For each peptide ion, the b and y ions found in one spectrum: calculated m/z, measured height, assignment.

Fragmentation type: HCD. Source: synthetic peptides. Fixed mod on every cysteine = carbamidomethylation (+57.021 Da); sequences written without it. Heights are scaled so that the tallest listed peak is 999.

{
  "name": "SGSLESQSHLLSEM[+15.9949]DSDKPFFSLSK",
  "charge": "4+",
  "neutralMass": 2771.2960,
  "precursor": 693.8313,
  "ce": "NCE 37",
  "masses": [145.061,147.113,232.093,234.145,345.177,347.229,413.229,434.261,477.276,545.252,578.306,581.329,678.326,682.309,709.337,728.398,767.035,773.858,810.049,817.374,825.451,873.916,930.458,953.545,998.988,1042.504,1068.572,1155.604,1270.631,1633.741],
  "heights": [690,365,556,667,26,170,82,281,77,29,74,206,36,203,77,117,82,27,56,125,999,127,68,172,62,44,101,96,59,37],
  "annotation": ["b2","y1","b3","y2","b4","y3","y7(2+)","y4","y8(2+)","y14(3+)","y10(2+)","y5","b13(2+)","b19(3+)","y12(2+)","y6","y20(3+)","y13(2+)","y21(3+)","y14(2+)","y7","y15(2+)","y16(2+)","y8","y17(2+)","y18(2+)","y9","y10","y11","y14"]
}

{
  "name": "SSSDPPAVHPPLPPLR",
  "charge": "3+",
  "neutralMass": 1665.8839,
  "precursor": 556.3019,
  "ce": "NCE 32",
  "masses": [175.071,175.119,241.658,262.103,346.726,377.130,385.256,395.253,463.782,474.183,482.309,513.316,548.835,595.393,597.361,645.888,692.445,703.401,741.341,746.917,789.498,878.400,926.557,1025.625,1096.663,1193.715,1290.768],
  "heights": [174,32,9,8,15,44,9,198,46,4,69,7,23,8,241,999,74,13,2,24,363,3,73,13,17,23,2],
  "annotation": ["b2","y1","y4(2+)","b3","y6(2+)","b4","y3","y7(2+)","y8(2+)","b5","y4","y9(2+)","y10(2+)","y5","y11(2+)","y12(2+)","y6","y13(2+)","b8","y14(2+)","y7","b9","y8","y9","y10","y11","y12"]
}

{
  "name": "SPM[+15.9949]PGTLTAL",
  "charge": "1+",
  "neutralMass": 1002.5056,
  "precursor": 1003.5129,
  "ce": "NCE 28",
  "masses": [185.092,203.139,304.187,332.127,417.271,429.180,486.202,587.249,672.393,700.333,801.381,819.428,872.418,916.481],
  "heights": [15,6,12,44,13,19,71,120,999,208,144,94,135,33],
  "annotation": ["b2","y2","y3","b3","y4","b4","b5","b6","y7","b7","b8","y8","b9","y9"]
}

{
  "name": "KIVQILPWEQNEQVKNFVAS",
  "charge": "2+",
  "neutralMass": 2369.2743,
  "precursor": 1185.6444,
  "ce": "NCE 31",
  "masses": [177.087,242.186,341.255,469.313,582.397,665.362,695.481,739.904,764.430,792.534,803.933,853.467,892.489,917.515,974.536,978.614,1021.531,1048.070,1097.605,1107.656,1133.123,1135.574,1263.633,1349.758,1392.675,1478.800,1578.755,1606.859,1675.807,1705.927,1788.891,1901.976],
  "heights": [7,51,123,109,548,223,999,24,66,35,15,21,43,22,61,79,25,87,32,67,33,31,32,31,32,46,22,39,270,46,46,14],
  "annotation": ["y2","b2","b3","b4","b5","y6","b6","b12(2+)","y7","b7","b13(2+)","b14(2+)","y8","b15(2+)","b16(2+)","b8","y9","b17(2+)","b18(2+)","b9","b19(2+)","y10","y11","b11","y12","b12","y13","b13","y14","b14","y15","y16"]
}

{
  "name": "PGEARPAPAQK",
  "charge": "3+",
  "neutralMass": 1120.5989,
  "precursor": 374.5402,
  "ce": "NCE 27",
  "masses": [147.113,155.081,256.135,275.171,284.124,304.661,340.180,346.208,355.161,388.706,419.748,424.225,443.261,484.270,488.254,511.262,512.780,608.315,611.351,679.352,847.442],
  "heights": [211,67,79,31,38,20,260,12,7,145,172,217,87,106,46,36,999,7,53,180,143],
  "annotation": ["y1","b2","b5(2+)","y2","b3","b6(2+)","b7(2+)","y3","b4","b8(2+)","y8(2+)","b9(2+)","y4","y9(2+)","b10(2+)","b5","y10(2+)","b6","y6","b7","b9"]
}

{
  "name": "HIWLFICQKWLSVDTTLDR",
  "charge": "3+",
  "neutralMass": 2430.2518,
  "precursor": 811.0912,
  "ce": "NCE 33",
  "masses": [175.119,251.150,437.230,550.314,605.325,697.382,720.352,810.466,819.421,906.453,941.480,1019.537,1091.062,1147.604,1205.616,1333.711],
  "heights": [514,999,184,243,288,220,260,198,227,837,158,654,346,157,632,151],
  "annotation": ["y1","b2","b3","b4","y5","b5","y6","b6","y7","y8","y15(2+)","y9","y17(2+)","y18(2+)","y10","y11"]
}

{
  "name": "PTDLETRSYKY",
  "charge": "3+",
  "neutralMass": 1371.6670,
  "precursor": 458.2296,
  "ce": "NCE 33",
  "masses": [182.081,199.108,310.176,314.135,407.209,409.214,427.219,450.725,473.239,473.735,530.277,556.261,560.271,587.791,596.304,638.314,716.373,817.420,900.442,946.463,1059.547,1063.505,1174.574],
  "heights": [999,289,339,396,89,255,137,108,48,42,355,53,70,372,55,685,218,520,85,763,414,80,135],
  "annotation": ["y1","b2","y2","b3","b7(2+)","y6(2+)","b4","b8(2+)","y3","y7(2+)","y8(2+)","b5","y4","y9(2+)","b10(2+)","y10(2+)","y5","y6","b8","y7","y8","b9","y9"]
}

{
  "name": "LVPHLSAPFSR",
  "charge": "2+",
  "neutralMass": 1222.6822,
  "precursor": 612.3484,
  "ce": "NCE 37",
  "masses": [175.119,213.160,310.213,409.219,457.746,506.272,577.309,664.341,777.425,914.484,1011.537],
  "heights": [54,43,9,19,502,465,129,788,999,158,242],
  "annotation": ["y1","b2","b3","y3","y8(2+)","y4","y5","y6","y7","y8","y9"]
}

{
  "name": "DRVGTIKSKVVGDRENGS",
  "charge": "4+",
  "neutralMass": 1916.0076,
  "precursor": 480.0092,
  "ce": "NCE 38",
  "masses": [106.050,163.071,265.140,272.135,362.221,414.251,428.225,429.246,493.293,504.627,529.273,542.827,547.641,562.258,585.655,592.362,604.662,638.336,642.357,677.285,734.306,770.452,833.375,857.484,932.443],
  "heights": [931,175,41,201,98,53,389,220,596,40,916,370,90,187,166,92,90,145,525,64,999,472,360,109,132],
  "annotation": ["y1","y2","b5(2+)","b2","b10(3+)","b12(3+)","b4","b8(2+)","b9(2+)","b14(3+)","b5","b10(2+)","b15(3+)","y5","b16(3+)","b11(2+)","b17(3+)","y12(2+)","b6","y6","y7","b7","y8","b8","y9"]
}

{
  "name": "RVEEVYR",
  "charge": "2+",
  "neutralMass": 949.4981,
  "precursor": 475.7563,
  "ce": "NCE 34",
  "masses": [175.119,256.177,338.182,385.219,437.251,514.262,566.293,613.330,695.336,776.394,794.404],
  "heights": [999,46,82,205,333,727,271,794,473,478,724],
  "annotation": ["y1","b2","y2","b3","y3","b4","y4","b5","y5","b6","y6"]
}

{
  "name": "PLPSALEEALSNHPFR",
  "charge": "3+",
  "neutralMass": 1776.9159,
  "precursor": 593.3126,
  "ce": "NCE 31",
  "masses": [175.119,210.124,211.144,278.653,322.187,335.675,379.191,419.240,435.733,471.251,535.773,556.299,579.350,600.294,656.836,670.342,692.354,708.393,735.870,757.374,784.397,840.939,870.458,941.495,1070.538,1199.580,1312.664,1383.702,1470.734],
  "heights": [53,8,310,14,12,9,42,295,11,37,62,108,11,113,129,101,188,11,306,300,999,44,170,193,219,183,49,30,15],
  "annotation": ["y1","y3(2+)","b2","y4(2+)","y2","y5(2+)","y6(2+)","y3","y7(2+)","y8(2+)","y9(2+)","y4","b6","y10(2+)","y11(2+)","y5","y12(2+)","b7","y13(2+)","y6","y14(2+)","y15(2+)","y7","y8","y9","y10","y11","y12","y13"]
}

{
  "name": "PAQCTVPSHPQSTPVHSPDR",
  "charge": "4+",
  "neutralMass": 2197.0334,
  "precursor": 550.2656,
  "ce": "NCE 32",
  "masses": [169.097,175.119,297.156,306.148,387.199,404.209,407.539,453.225,457.186,474.231,489.727,498.249,514.587,547.609,558.234,581.292,610.805,611.290,634.636,645.798,657.302,677.322,679.334,696.322,722.850,771.376,794.383,807.411,871.434,951.450,995.490,1220.602],
  "heights": [360,344,339,472,316,153,231,87,75,648,114,76,495,116,74,100,590,689,148,62,186,94,128,79,80,999,142,237,79,153,80,94],
  "annotation": ["b2","y1","b3","y5(2+)","y3","y7(2+)","y11(3+)","y12(3+)","b4","y4","b9(2+)","y9(2+)","y14(3+)","y15(3+)","b5","y16(3+)","y11(2+)","y5","y17(3+)","b12(2+)","b6","y18(3+)","y12(2+)","b13(2+)","y13(2+)","y14(2+)","b15(2+)","y7","y16(2+)","y17(2+)","y9","y11"]
}